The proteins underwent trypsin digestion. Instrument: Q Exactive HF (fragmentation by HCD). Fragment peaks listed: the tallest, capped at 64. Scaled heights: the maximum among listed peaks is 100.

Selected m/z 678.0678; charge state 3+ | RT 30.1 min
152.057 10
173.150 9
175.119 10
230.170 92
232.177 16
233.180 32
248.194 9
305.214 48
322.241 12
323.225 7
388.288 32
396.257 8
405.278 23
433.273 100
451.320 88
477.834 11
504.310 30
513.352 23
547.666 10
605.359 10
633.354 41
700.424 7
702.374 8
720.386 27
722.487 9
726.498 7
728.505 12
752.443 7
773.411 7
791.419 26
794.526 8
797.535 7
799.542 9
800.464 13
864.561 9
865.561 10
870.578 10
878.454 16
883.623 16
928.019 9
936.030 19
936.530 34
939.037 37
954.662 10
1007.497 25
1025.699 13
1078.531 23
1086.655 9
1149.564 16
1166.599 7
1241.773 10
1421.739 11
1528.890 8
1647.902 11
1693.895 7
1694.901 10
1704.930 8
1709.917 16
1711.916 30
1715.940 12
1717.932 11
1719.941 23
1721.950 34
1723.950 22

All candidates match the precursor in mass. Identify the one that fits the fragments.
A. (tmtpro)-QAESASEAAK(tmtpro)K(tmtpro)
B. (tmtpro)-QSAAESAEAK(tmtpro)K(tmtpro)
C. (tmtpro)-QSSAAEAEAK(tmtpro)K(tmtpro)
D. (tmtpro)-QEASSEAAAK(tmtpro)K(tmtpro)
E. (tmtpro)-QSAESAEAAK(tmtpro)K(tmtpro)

It's A: (tmtpro)-QAESASEAAK(tmtpro)K(tmtpro). Matches (b and y ions) = 19 for A, 11 for B, 9 for C, 14 for D and 13 for E.

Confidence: 99%
Ion assignments: 451.320 is y1; 883.623 is y2; 954.662 is y3; 477.834 is y3++; 1025.699 is y4; 513.352 is y4++; 1241.773 is y6; 700.424 is y8++; 1528.890 is y9; 800.464 is y10++; 433.273 is b1; 504.310 is b2; 633.354 is b3; 720.386 is b4; 791.419 is b5; 878.454 is b6; 1007.497 is b7; 1078.531 is b8; 1149.564 is b9; 702.374 is b4-H2O; 773.411 is b5-H2O; 405.278 is a1; 605.359 is a3; 305.214 is cleaved tag